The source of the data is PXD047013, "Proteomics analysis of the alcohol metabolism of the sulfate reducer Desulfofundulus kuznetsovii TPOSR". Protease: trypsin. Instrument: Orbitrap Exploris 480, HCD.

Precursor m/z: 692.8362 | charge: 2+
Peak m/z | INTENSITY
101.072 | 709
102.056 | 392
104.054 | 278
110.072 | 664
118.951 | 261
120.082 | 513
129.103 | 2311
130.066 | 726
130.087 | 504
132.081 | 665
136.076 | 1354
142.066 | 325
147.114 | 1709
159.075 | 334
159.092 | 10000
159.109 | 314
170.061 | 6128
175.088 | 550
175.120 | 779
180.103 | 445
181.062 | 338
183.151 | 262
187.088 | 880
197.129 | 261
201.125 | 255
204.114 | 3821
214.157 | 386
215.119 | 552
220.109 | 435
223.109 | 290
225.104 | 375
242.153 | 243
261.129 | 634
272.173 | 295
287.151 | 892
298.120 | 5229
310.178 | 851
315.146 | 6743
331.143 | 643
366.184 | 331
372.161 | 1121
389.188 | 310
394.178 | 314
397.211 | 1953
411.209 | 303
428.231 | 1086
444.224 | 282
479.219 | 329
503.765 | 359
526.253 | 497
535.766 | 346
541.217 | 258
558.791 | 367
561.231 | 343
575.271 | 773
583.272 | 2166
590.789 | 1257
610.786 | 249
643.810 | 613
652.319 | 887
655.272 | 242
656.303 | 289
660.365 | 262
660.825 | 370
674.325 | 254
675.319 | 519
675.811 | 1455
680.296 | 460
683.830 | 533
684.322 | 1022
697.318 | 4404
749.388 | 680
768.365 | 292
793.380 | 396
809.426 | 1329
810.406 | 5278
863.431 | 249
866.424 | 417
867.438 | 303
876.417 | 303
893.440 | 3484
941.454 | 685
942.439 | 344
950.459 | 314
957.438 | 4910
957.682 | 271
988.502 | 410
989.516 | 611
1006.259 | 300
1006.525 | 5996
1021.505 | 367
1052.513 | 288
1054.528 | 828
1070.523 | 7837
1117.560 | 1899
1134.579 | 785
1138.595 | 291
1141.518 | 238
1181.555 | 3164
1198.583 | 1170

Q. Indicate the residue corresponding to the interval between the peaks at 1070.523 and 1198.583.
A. The spacing comes out at 128.060. That corresponds to glutamine (Q), residue mass 128.059.

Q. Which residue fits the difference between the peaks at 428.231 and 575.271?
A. The step is 147.040; methionine (M) with oxidation has residue mass 147.035 and matches it.

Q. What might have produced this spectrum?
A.
1. WQIM(+15.99)INGESYK (99%)

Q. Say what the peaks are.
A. y1+ = 147.11, y2+ = 310.18, y3+ = 397.21, y4+ = 526.25, y5+ = 583.27, y6+ = 697.32, y7+ = 810.41, y8+ = 957.44, y8++ = 479.22, y9+ = 1070.52, y9++ = 535.77, y10+ = 1198.58, b2+ = 315.15, b3+ = 428.23, b4+ = 575.27, y1-H2O+ = 129.10, y1-NH3+ = 130.09, y6-NH3+ = 680.30, y7-NH3+ = 793.38, y8-CH4SO+ = 893.44, y9-CH4SO+ = 1006.53, y9-H2O+ = 1052.51, y9-CH4SO++ = 503.77, y10-CH4SO+ = 1134.58, y10-NH3+ = 1181.56, y10-H2O++ = 590.79, b2-NH3+ = 298.12, a2+ = 287.15, precursor-H2O++ = 683.83, precursor-NH3++ = 684.32, internal QI-CO = 214.16, internal QI = 242.15, internal IM(+15.99) = 261.13, internal QIM(+15.99) = 389.19, immonium Q = 101.07, immonium E = 102.06, immonium M = 104.05, immonium Y = 136.08, immonium W = 159.09

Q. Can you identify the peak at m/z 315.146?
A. The peak at m/z 315.146 is assigned to b2+, which represents the first 2 residues (WQ), charge 1+.

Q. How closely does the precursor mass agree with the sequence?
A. Compared with the calculated m/z (692.8319), the error amounts to +6.2 ppm.

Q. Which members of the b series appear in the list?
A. b2, b3 and b4.